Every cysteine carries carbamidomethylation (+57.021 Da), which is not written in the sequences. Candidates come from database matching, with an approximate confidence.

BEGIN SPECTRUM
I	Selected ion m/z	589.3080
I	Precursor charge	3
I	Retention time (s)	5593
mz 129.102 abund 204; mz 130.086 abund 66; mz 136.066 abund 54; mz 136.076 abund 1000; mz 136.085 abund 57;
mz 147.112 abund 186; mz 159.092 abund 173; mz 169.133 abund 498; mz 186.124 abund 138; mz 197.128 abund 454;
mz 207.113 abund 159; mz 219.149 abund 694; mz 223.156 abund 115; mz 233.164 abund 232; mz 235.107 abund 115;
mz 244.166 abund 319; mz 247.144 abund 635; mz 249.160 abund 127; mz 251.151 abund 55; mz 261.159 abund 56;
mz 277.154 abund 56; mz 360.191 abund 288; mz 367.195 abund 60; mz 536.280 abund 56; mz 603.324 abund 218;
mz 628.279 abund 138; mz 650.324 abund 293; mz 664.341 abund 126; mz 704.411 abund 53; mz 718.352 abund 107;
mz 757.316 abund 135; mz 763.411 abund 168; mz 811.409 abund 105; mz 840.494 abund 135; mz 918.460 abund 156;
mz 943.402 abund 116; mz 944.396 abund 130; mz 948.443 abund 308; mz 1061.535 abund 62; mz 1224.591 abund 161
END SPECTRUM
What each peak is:
- 129.102: y1-H2O
- 130.086: y1-NH3
- 136.076: immonium Y
- 147.112: y1
- 169.133: int(VP-CO)
- 197.128: int(VP)
- 219.149: a2
- 247.144: b2
- 249.160: int(YI-CO)
- 277.154: int(YI)
- 360.191: int(PVY)
- 367.195: y3
- 603.324: y5
- 718.352: y6
- 948.443: y8
- 1061.535: y9
- 1224.591: y10
Proposed sequence: VFVPVYITEN[+0.9840]HVGYK
Confidence in the match: secure
PTMs: deamidation on N10
Molecular formula: C85H124N18O23
Precursor error: -3.7 ppm
Explained intensity: 62%
Bonds covered: 8 of 14
Source protein: Small ribosomal subunit protein uS19 (rpsS, Q9ZJR7)
Observed mass: 1764.902 Da
Residues whose order the peaks leave open: V1-F2, V3-V5, T8-E9, H11-V12, G13-Y14

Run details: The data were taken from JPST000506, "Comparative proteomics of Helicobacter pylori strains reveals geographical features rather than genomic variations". Conditions of this sample: organism: Helicobacter pylori. Digestion of the proteins employed trypsin.